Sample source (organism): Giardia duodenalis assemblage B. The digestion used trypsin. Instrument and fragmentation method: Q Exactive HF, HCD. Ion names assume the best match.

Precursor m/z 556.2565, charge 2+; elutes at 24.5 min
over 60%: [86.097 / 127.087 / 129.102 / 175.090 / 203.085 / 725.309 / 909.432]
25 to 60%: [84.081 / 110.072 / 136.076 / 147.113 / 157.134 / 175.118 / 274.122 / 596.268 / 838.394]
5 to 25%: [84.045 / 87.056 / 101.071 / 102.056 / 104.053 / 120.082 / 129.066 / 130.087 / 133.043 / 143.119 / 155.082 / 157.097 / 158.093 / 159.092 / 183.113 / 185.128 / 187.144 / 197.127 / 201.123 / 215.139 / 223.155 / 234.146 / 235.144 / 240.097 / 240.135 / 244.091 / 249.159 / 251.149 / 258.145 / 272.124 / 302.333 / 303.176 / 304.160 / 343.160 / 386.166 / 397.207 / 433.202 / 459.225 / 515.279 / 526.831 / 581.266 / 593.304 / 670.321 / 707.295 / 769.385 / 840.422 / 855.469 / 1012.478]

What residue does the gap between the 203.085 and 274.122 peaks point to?
With a residue mass of 71.037, alanine (A) matches the gap of 71.037.

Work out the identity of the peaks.
84.045 immonium E-H2O, 86.097 immonium L/I, 102.056 immonium E, 104.053 immonium M, 136.076 immonium Y, 157.134 internal AI-CO, 158.093 y1-NH3, 175.090 a2, 175.118 y1, 185.128 internal AI, 203.085 b2, 274.122 b3, 304.160 y2, 433.202 y3, 596.268 y4, 707.295 y5-H2O, 725.309 y5, 838.394 y6, 909.432 y7

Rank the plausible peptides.
1. AMAIEYEER [almost certain]
Probable co-eluting peptide: VGDAVC[Carbamidomethyl]IYSK/2 at m/z 556.28, with 147.113 y1, 157.097 b2, 234.146 y2, 272.124 b3, 343.160 b4, 397.207 y3, 670.321 y5, 769.385 y6, 840.422 y7, 1012.478 y9